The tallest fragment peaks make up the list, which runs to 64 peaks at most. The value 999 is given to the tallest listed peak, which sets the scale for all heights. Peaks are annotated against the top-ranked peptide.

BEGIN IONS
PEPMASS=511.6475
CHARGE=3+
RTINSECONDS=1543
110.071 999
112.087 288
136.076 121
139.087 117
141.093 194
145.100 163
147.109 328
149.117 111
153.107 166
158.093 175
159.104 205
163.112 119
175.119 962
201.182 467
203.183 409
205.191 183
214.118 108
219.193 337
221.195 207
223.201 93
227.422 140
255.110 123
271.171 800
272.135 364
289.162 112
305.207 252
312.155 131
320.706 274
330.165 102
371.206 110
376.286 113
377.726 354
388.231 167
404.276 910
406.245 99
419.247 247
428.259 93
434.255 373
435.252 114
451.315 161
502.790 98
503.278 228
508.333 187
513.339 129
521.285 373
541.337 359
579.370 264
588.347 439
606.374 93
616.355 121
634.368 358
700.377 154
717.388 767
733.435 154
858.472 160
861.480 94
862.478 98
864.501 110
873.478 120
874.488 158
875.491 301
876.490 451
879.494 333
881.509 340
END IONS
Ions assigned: H immonium = 110.071, b2^2+ = 271.171, b3^2+ = 320.706, a1 = 376.286, b4^2+ = 377.726, b1 = 404.276, b5-H2O^2+ = 419.247, y1 = 451.315, y2 = 508.333, a2 = 513.339, b2 = 541.337, y3 = 579.370, y6-NH3 = 876.490
Likeliest peptide: [iTRAQ8plex]-VHVNTVAGK[iTRAQ8plex] - high
Mods: an iTRAQ 8-plex tag on the N-terminus and an iTRAQ 8-plex tag on K9
Chemical formula: C54[13C]14H117N19[15N]2O18
Observed mass: 1531.921 Da

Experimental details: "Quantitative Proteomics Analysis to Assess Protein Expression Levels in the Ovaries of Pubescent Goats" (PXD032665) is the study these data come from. Sample: Capra hircus. Sample conditions: strain: Anhui white goat; material: ovary; itraq mix: prepubertal and pubertal ovaries. Proteins were cut into peptides with trypsin. Acquisition instrument: Q Exactive HF.